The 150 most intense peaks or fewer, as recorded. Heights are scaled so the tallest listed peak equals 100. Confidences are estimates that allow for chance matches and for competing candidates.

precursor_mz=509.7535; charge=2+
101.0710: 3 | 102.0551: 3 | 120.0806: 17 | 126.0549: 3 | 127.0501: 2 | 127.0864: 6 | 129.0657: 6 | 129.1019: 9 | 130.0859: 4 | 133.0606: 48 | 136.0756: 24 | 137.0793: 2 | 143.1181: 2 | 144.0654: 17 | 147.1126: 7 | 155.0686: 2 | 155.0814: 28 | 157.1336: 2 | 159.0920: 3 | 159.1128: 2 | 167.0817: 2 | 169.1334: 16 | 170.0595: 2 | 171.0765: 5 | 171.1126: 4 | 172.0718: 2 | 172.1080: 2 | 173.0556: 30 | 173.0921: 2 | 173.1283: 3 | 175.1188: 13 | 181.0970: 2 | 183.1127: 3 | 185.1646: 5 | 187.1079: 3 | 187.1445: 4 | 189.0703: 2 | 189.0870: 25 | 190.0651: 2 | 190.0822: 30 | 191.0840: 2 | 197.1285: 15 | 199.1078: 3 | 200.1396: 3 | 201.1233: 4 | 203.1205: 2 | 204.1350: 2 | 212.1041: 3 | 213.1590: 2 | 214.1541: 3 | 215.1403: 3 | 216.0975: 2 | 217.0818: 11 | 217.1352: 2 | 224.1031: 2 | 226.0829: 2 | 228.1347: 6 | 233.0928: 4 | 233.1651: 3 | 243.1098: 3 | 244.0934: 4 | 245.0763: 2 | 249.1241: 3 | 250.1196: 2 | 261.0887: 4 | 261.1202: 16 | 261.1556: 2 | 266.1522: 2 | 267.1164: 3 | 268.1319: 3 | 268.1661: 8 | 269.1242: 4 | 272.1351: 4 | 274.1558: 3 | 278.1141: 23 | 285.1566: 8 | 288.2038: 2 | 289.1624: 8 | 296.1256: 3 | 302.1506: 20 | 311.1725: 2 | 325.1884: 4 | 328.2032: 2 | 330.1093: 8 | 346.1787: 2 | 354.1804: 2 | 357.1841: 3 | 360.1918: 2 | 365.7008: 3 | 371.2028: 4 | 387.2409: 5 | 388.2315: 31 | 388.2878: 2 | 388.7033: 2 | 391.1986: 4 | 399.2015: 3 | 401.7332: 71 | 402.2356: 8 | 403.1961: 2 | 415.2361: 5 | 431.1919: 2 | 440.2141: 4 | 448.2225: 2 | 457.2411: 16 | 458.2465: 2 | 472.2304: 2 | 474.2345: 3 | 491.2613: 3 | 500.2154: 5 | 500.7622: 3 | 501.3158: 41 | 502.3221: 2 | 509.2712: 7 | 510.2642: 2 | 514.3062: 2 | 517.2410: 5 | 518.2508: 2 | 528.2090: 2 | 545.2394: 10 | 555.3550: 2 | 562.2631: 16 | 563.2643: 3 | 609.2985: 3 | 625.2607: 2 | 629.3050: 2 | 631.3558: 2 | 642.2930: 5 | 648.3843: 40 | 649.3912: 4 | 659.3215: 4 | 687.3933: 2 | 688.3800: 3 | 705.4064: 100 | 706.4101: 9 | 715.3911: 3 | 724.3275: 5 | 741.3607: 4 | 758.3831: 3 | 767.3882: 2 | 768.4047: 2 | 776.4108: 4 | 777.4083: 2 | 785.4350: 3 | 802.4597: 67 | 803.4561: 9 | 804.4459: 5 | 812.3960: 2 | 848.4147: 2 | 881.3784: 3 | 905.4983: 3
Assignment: YNLGNPVAGN (confidence 0.99)
Precursor mass error: +4.4 ppm
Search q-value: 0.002
Cleavage: one end was not made by the enzyme
Peak labels: 133.0606 y1 | 190.0822 y2 | 261.1202 y3 | 360.1918 y4 | 457.2411 y5 | 278.1141 b2 | 391.1986 b3 | 448.2225 b4 | 562.2631 b5 | 659.3215 b6 | 758.3831 b7 | 172.0718 y2-H2O | 173.0556 y2-NH3 | 243.1098 y3-H2O | 244.0934 y3-NH3 | 440.2141 y5-NH3 | 261.0887 b2-NH3 | 431.1919 b4-NH3 | 545.2394 b5-NH3 | 642.2930 b6-NH3 | 741.3607 b7-NH3 | 812.3960 b8-NH3 | 250.1196 a2 | 228.1347 internal VAG | 268.1661 internal PVA | 269.1242 internal GNP | 285.1566 internal NLG | 311.1725 internal NPV | 325.1884 internal PVAG | 399.2015 internal NLGN | 136.0756 imm. Y | 137.0793 imm. Y iso1 | 191.0840 y2 iso1 | 458.2465 y5 iso1 | 563.2643 b5 iso1

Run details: The proteins were cleaved with trypsin. Data acquired on Orbitrap Fusion Lumos.